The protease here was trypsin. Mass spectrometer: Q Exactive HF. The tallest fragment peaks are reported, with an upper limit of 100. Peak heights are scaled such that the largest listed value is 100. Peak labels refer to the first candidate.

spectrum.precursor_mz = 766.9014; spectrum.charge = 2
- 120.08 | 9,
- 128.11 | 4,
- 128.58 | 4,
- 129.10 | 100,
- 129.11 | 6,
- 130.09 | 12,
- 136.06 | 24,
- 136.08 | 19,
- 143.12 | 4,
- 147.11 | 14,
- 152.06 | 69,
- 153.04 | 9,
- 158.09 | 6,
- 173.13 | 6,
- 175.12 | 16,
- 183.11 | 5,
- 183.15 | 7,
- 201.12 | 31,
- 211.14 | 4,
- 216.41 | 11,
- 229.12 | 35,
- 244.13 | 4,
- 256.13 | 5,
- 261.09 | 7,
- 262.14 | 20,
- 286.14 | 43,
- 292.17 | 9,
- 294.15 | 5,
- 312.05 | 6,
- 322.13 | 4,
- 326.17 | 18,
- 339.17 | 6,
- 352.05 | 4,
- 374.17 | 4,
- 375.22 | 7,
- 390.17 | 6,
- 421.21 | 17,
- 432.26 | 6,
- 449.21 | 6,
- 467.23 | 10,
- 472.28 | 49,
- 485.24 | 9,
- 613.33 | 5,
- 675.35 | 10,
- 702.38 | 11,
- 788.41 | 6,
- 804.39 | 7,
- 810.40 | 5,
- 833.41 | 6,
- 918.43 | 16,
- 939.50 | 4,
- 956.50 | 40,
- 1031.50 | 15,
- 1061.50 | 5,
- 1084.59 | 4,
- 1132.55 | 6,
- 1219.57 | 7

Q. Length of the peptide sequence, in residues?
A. 14 amino acid residues.

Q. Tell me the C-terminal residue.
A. Lysine, K.

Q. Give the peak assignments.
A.
- 129.10: y1-18
- 472.28: y4
- 286.14: b3
- 956.50: y9
- 229.12: b2
- 201.12: a2
- 262.14: y2
- 136.08: imm. Y
- 326.17: PLD internal
- 421.21: a4
- 147.11: y1
- 130.09: y1-17
- 485.24: PASTQ internal
- 375.22: y3
- 788.41: y7
- 449.21: b4
- 256.13: PAS internal
- 1084.59: y10
- 244.13: y2-18

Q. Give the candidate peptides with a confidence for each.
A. {"VEGYKPASTQPLDK": "firm"}
Probable co-eluting peptide: VTNSTLNENEAVSR, charge 2, m/z 767.38; its peaks: y1 175.12, y6 675.35, y7 804.39, y8 918.43, y10 1132.55